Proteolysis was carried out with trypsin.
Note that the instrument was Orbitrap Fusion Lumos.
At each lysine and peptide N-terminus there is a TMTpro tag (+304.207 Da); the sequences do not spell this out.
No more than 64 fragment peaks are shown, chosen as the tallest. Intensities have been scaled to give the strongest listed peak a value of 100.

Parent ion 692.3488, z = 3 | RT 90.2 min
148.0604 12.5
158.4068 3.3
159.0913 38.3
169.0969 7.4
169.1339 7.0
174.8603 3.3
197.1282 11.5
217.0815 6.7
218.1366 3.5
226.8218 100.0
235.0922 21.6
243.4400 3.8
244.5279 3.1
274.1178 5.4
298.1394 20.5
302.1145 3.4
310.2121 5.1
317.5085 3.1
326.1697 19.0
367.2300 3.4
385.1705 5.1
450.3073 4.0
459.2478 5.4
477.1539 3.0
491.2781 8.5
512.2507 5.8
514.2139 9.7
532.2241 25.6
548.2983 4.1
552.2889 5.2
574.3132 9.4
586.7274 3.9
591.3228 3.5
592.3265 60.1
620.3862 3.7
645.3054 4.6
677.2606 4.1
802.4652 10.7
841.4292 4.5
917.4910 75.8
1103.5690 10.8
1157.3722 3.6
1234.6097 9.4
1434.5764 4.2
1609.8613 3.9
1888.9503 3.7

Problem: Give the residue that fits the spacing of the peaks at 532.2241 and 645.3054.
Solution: Subtraction gives 113.0813, which matches the residue mass of leucine or isoleucine (L/I) (113.0841).

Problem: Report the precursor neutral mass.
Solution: Take the m/z, subtract 1.00728, multiply what remains by 3, and you get 2074.025 Da.

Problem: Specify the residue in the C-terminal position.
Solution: Glutamate (E).

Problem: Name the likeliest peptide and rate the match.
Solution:
1) GETPIDWMPVLPAESE - 0.99

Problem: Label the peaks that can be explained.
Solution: y(1) 148.0604; y(2) 235.0922; y(5) 532.2241; y(6) 645.3054; y(8) 841.4292; b(2) 491.2781; b(3) 592.3265; b(5) 802.4652; b(6) 917.4910; b(7) 1103.5690; b(8) 1234.6097; y(2)-H2O 217.0815; y(5)-H2O 514.2139; b(3)-H2O 574.3132; int. PA 169.0969; int. PV-CO 169.1339; int. PV 197.1282; int. DW-CO 274.1178; int. PAE 298.1394; int. DW 302.1145; int. PVL 310.2121; int. PID 326.1697; int. PAES 385.1705; int. PIDW 512.2507; Imm-W 159.0913

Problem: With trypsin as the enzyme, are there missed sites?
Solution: No.